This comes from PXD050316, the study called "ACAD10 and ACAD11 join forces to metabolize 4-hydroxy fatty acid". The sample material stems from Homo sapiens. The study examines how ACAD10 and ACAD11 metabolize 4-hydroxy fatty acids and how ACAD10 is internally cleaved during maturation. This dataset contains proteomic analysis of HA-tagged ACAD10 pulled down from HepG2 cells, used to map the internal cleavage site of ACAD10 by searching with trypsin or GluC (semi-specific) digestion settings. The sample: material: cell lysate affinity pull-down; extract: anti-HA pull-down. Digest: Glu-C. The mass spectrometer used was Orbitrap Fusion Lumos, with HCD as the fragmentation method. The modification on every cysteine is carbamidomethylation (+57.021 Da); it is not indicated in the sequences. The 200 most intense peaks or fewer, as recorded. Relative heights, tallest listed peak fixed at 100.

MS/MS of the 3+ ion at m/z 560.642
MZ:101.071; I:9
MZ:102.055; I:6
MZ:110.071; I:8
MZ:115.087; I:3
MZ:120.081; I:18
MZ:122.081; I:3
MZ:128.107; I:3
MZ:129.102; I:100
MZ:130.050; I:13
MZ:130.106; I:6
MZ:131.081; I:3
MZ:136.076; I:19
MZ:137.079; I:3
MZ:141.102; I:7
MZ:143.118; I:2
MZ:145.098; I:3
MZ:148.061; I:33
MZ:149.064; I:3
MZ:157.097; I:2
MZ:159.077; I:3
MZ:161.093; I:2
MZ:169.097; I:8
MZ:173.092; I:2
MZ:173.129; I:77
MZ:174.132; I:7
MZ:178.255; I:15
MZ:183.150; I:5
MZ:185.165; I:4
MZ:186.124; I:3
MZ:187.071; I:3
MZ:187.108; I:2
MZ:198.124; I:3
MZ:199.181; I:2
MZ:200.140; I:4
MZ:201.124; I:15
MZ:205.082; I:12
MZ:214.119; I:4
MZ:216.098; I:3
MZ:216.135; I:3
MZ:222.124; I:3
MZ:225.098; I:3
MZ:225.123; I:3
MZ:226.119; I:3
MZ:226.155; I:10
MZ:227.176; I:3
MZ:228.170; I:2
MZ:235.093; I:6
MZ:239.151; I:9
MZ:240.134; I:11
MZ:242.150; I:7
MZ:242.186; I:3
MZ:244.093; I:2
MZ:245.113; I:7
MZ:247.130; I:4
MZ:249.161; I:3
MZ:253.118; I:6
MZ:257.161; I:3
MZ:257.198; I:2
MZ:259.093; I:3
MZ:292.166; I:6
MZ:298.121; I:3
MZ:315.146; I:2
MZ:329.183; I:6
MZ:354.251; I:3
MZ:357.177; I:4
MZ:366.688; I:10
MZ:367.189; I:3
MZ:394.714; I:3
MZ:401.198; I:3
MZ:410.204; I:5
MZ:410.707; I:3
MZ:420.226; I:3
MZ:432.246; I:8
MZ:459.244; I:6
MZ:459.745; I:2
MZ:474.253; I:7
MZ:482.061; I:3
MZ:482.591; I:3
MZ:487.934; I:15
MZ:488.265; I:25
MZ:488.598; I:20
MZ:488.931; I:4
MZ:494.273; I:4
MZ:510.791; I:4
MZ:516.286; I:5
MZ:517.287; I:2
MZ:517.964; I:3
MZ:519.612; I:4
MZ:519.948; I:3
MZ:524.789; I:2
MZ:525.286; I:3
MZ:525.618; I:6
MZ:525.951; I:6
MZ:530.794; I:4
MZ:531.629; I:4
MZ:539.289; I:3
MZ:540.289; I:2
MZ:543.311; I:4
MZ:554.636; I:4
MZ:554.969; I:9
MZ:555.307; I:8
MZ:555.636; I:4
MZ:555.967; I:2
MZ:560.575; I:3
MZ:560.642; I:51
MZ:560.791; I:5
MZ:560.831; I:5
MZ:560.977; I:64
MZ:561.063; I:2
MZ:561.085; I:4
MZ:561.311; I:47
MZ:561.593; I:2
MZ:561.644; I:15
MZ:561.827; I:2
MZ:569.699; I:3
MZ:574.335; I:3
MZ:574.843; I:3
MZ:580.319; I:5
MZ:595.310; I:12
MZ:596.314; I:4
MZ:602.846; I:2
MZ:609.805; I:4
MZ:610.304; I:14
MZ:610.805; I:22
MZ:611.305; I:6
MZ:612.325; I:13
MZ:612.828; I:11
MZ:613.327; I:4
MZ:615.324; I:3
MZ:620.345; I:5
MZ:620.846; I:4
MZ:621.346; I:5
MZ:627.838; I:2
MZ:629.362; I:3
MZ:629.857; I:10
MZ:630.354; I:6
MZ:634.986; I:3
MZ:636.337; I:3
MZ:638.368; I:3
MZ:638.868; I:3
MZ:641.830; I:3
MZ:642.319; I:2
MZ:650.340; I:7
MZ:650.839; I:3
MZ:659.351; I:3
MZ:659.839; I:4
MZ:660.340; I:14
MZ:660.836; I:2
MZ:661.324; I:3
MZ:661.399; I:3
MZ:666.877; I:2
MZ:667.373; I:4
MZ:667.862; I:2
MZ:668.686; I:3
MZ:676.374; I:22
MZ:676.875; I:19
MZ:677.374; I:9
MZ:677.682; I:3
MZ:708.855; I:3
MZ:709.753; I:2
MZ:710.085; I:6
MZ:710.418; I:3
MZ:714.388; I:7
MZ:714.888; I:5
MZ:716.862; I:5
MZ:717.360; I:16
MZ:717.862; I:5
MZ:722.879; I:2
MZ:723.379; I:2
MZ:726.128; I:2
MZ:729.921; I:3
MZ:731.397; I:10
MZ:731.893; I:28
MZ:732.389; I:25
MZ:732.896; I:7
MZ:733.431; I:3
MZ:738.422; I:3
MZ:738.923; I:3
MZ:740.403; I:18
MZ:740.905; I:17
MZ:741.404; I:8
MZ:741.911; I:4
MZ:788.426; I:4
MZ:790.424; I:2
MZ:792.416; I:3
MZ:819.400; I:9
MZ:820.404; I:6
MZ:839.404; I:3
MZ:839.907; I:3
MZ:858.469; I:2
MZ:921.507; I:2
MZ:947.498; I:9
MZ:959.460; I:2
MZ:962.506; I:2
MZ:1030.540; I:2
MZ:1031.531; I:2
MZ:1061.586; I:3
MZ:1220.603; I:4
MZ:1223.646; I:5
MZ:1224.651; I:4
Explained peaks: 148.06: y1 | 205.08: y2 | 432.25: y4 | 595.31: y5 | 366.69: y6²⁺ | 819.40: y7 | 410.20: y7²⁺ | 947.50: y8 | 474.25: y8²⁺ | 530.79: y9²⁺ | 1223.65: y10 | 612.33: y10²⁺ | 676.37: y11²⁺ | 740.40: y12²⁺ | 531.63: y13³⁺ | 201.12: b2 | 329.18: b3 | 620.35: b5 | 733.43: b6 | 543.31: b9²⁺ | 738.42: b12²⁺ | 130.05: y1-H2O | 187.07: y2-H2O | 401.20: y7-H2O²⁺ | 667.37: y11-H2O²⁺ | 667.86: y11-NH3²⁺ | 731.40: y12-H2O²⁺ | 731.89: y12-NH3²⁺ | 788.43: y13-NH3²⁺ | 173.13: a2 | 554.64: precursor-H2O³⁺ | 554.97: precursor-NH3³⁺ | 560.64: precursor³⁺ | 129.10: int(VG-CO) | 157.10: int(VG) | 198.12: int(KS-H2O) | 216.14: int(KS) | 225.10: int(SH) | 228.17: int(KV) | 242.15: int(IQ) | 242.19: int(IK) | 257.16: int(QK) | 292.17: int(KY) | 420.23: int(QKY) | 101.07: Imm-Q | 102.06: Imm-E | 110.07: Imm-H | 136.08: Imm-Y | 130.11: int(VG-CO) M+1 | 137.08: Imm-Y M+1 | 149.06: y1 M+1 | 174.13: a2 M+1 | 367.19: y6²⁺ M+1 | 410.71: y7²⁺ M+1 | 555.31: precursor-NH3³⁺ M+1 | 555.64: precursor-NH3³⁺ M+2 | 555.97: precursor-NH3³⁺ M+3 | 560.98: precursor³⁺ M+1 | 561.31: precursor³⁺ M+2 | 561.64: precursor³⁺ M+3 | 596.31: y5 M+1 | 612.83: y10²⁺ M+1 | 613.33: y10²⁺ M+2 | 676.88: y11²⁺ M+1 | 677.37: y11²⁺ M+2 | 732.39: y12-NH3²⁺ M+1 | 732.90: y12-NH3²⁺ M+2 | 738.92: b12²⁺ M+1 | 740.91: y12²⁺ M+1 | 741.40: y12²⁺ M+2 | 741.91: y12²⁺ M+3 | 820.40: y7 M+1 | 1224.65: y10 M+1
Putative peptide: SIQKYIKSHYKVGE
Conf.: 99%
Other contenders: n/a
Modifications: none
Formula: C77H122N20O22
Calculated mass: 1678.9043 Da
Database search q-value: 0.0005
Protein match: Histone H1.0 (H1-0, P07305)
Taxon: Homo sapiens
Peptide ends: one end was not made by the enzyme
Residues the ladder does not order: K11-V12